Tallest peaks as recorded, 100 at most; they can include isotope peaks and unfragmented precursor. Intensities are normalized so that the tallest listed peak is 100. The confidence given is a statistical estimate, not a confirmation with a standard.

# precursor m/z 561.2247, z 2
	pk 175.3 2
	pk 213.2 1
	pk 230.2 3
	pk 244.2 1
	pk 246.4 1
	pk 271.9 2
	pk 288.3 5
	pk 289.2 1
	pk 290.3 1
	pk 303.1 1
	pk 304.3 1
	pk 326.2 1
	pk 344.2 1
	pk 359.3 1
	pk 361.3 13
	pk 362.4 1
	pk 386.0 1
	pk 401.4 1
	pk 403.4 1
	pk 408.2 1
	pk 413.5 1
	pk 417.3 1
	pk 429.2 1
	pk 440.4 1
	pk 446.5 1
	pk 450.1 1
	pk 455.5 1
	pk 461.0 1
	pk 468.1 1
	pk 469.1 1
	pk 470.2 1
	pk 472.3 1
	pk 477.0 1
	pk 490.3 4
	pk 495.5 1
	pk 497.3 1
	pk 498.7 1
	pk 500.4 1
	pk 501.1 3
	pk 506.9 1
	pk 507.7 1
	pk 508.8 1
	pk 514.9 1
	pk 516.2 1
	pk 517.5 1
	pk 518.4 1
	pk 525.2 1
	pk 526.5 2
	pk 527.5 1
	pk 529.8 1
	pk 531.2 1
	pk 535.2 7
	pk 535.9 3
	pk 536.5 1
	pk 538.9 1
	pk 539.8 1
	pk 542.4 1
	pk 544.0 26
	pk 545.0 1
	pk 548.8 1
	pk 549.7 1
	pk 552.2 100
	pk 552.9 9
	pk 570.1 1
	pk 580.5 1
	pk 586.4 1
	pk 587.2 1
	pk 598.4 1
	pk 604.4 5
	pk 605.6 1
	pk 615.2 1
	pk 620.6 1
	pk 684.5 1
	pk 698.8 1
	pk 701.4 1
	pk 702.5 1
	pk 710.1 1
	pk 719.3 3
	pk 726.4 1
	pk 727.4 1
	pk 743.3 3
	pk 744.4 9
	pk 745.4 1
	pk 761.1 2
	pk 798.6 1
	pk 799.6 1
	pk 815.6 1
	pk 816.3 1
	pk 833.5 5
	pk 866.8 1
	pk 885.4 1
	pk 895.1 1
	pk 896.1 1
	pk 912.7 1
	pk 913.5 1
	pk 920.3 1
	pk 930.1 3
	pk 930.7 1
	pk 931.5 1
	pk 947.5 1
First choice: QC[Carbamidomethyl]NDNEWR
Certainty: near certain
Other candidates: none close
PTMs: carbamidomethylation on C2
Chemical formula: C44H64N16O17S
Theoretical neutral mass: 1120.4356 Da
Mass error: -0.7 ppm
Intensity explained: 59%
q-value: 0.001
Observed mass: 1120.435 Da
Fragment annotation:
mz,ion
552.2,precursor-H2O^2
361.3,y2
744.4,b6-NH3
604.4,y4
833.5,y6
490.3,y3
501.1,b4-NH3
743.3,b6-H2O
719.3,y5
175.3,y1
745.4,b6-NH3+i
605.6,y4+i
362.4,y2+i

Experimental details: The biological source of the sample is Verticillium longisporum. Conditions of this sample: strain: Vl43; material: culture supernatant (exoproteome); medium: simulated xylem medium; time: 4 days in test medium after 4 days pre-culture. Peptides were generated by digestion with trypsin. Instrument = LTQ Orbitrap Velos; fragmentation = CID. MS2 resolution: low (0.5 m/z tolerance).